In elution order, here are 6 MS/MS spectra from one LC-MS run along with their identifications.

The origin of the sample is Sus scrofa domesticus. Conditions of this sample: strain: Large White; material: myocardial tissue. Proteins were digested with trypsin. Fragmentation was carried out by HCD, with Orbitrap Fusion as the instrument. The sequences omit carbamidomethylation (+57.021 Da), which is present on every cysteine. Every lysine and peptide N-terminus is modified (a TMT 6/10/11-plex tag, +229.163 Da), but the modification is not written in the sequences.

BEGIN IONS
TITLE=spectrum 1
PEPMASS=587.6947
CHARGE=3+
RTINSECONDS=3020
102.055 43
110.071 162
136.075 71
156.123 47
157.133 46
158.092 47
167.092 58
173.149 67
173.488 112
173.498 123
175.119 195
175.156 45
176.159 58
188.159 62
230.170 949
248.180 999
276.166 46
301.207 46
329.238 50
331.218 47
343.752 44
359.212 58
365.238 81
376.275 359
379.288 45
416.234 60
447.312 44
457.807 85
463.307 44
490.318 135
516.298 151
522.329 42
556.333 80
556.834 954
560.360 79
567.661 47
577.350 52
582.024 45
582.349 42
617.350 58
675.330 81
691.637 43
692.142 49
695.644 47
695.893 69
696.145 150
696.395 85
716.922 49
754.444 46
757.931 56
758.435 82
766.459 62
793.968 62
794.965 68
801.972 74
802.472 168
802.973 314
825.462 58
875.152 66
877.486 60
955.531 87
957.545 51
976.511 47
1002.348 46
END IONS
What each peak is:
- 230.17: tag ion
- 376.28: y1
- 490.32: y2
- 457.81: b4²⁺
- 329.24: b1
- 716.92: y8²⁺
- 976.51: y6
- 582.02: p-NH3³⁺
- 343.75: b2²⁺
- 102.06: Imm-E
- 522.33: b5²⁺
Candidates:
1. VKVEEEVNK (confidence 90%)
Calculated mass: 1760.0652 Da
Explained intensity: 24%
Cleavages seen: 7 of 8
Organism: Sus scrofa

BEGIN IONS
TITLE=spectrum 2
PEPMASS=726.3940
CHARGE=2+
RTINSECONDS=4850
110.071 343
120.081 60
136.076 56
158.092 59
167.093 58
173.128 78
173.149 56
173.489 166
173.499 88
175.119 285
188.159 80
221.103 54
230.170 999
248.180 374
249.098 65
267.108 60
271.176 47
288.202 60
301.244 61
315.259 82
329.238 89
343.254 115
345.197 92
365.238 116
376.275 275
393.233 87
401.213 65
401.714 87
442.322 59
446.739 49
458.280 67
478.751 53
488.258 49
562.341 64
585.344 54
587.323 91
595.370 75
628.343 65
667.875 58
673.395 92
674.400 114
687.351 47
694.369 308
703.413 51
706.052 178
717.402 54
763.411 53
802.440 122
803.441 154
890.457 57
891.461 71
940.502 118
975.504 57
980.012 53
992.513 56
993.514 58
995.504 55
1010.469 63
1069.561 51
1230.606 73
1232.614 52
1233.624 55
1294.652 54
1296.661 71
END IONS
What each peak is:
- 230.17: tag ion
- 376.28: y1
- 343.25: b1
- 315.26: a1
- 562.34: y3
- 1010.47: y7
- 442.32: b2
- 890.46: b6
Candidates:
1. LVSMDDEGK (confidence 90%)
Calculated mass: 1450.7743 Da
Explained intensity: 25%
Cleavages seen: 4 of 8

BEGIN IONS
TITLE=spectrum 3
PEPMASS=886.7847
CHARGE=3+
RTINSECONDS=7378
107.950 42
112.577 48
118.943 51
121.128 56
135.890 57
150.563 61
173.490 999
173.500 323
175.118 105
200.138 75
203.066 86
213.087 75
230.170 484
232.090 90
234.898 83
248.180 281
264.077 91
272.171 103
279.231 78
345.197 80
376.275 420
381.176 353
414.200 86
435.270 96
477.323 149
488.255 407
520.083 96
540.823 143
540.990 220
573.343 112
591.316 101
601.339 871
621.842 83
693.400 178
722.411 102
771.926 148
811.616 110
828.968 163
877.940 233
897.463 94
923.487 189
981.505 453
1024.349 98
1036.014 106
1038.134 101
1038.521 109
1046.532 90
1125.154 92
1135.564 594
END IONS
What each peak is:
- 601.34: b3
- 1135.56: y8
- 230.17: tag ion
- 981.51: b7
- 376.28: y1
- 488.26: b2
- 381.18: int(PPAD)
- 923.49: y6
- 693.40: y4
- 477.32: y2
- 573.34: a3
- 1038.52: y7
Candidates:
1. EEIPPADLSDQVPDTESETK (confidence 90%)
Calculated mass: 2657.3325 Da
Explained intensity: 47%
Cleavages seen: 9 of 19

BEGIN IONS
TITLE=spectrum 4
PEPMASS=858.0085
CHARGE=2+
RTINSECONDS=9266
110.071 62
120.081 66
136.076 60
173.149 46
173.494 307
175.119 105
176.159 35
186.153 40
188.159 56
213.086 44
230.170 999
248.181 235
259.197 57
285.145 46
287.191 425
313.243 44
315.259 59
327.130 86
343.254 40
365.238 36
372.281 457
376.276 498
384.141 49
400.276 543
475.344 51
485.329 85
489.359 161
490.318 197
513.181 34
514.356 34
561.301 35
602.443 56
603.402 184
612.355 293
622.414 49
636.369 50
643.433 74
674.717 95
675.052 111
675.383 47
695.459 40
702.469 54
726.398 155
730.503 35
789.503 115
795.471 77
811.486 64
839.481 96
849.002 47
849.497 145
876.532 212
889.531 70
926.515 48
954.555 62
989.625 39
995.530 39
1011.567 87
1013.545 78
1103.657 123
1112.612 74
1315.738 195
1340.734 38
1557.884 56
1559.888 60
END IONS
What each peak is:
- 230.17: tag ion
- 400.28: b2
- 376.28: y1
- 372.28: a2
- 287.19: b1
- 612.36: b4
- 876.53: y6
- 490.32: y2
- 1315.74: y10
- 603.40: y3
- 726.40: b5
- 849.50: p-NH3²⁺
- 1103.66: y8
- 789.50: y5
- 839.48: b6
- 327.13: int(PDN)
- 1013.55: b8
- 1112.61: b9
- 811.49: a6
- 259.20: a1
- 702.47: y4
- 926.52: b7
- 849.00: p-H2O²⁺
- 213.09: int(PD)
- 989.63: y7
- 995.53: b8-H2O
Candidates:
1. GLPDNISSVLNK (confidence 99%)
Calculated mass: 1714.0031 Da
Explained intensity: 66%
Cleavages seen: 10 of 11

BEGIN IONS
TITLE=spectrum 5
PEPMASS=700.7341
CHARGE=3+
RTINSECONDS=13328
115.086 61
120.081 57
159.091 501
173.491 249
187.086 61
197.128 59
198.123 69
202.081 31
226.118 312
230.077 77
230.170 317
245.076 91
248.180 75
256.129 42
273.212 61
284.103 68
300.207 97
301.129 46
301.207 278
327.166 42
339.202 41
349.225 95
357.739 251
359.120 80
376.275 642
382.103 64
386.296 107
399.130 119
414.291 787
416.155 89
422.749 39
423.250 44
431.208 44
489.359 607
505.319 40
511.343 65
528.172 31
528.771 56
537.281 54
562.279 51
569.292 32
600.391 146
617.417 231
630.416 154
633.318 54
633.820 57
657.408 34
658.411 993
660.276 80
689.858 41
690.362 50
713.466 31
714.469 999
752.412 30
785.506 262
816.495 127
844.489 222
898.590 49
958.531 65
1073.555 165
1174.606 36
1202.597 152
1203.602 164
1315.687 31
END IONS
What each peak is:
- 714.47: y4
- 658.41: b4
- 414.29: b2
- 376.28: y1
- 489.36: y2
- 159.09: Imm-W
- 230.17: tag ion
- 226.12: int(PQ)
- 301.21: b1
- 785.51: y5
- 357.74: y4²⁺
- 617.42: y3
- 844.49: b5
- 1073.56: b7
- 1203.60: b8 M+1
- 630.42: a4
- 1202.60: b8
- 600.39: y3-NH3
- 816.50: a5
- 386.30: a2
- 349.23: y4-NH3²⁺
- 245.08: int(DE)
- 416.16: int(WND)
- 359.12: int(NDE)
- 660.28: int(PFWND)
- 230.08: int(ND)
- 198.12: int(PQ-CO)
- 958.53: b6
- 511.34: b3
- 273.21: a1
- 120.08: Imm-F
- 898.59: y6
- 301.13: int(WN)
- 431.21: int(PFW)
- 339.20: int(PQI)
- 505.32: y7-H2O²⁺
- 1174.61: a8
- 1315.69: b9
- 202.08: int(ND-CO)
Candidates:
1. ALPFWNDEIAPQIK (confidence 99%)
Calculated mass: 2099.1821 Da
Explained intensity: 85%
Cleavages seen: 13 of 13

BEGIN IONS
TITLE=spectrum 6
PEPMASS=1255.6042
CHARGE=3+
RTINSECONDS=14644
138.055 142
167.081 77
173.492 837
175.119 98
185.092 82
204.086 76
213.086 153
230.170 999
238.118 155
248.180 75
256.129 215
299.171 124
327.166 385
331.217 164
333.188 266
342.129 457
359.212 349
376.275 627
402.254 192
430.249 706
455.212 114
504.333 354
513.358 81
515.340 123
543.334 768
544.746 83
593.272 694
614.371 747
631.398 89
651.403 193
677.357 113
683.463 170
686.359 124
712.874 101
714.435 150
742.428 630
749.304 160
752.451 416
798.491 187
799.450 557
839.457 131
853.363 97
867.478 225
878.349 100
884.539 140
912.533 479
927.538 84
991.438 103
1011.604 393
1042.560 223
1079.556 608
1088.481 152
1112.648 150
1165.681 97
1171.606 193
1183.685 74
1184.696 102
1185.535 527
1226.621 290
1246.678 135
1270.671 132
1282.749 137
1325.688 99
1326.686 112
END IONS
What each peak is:
- 230.17: tag ion
- 593.27: y11²⁺
- 1185.54: y11
- 333.19: y3
- 1042.56: b8
- 1171.61: b9
- 798.49: b6
- 683.46: b5
- 749.30: y7
- 1088.48: y10
- 1270.67: b10
- 991.44: y9
- 878.35: y8
- 175.12: y1
- 927.54: b7
- 544.75: y10²⁺
- 513.36: b3
Candidates:
1. LGLGIDEDEVTAEEPSAAVPDEIPPLEGDEDASR (confidence 90%)
Calculated mass: 3763.8003 Da
Explained intensity: 25%
Cleavages seen: 14 of 33
Likely co-fragmented peptide: EALAQGLVTAVFPDDTFQK, 2+, precursor 1254.69. Ions: y1 376.28, b2 430.25, y2 504.33, b3 543.33, b4 614.37, y3 651.40, b5 742.43, y4 752.45, b6 799.45, y5 867.48, b7 912.53, b8 1011.60, y7 1079.56, b9 1112.65, b10 1183.69, y8 1226.62, b11 1282.75, y9 1325.69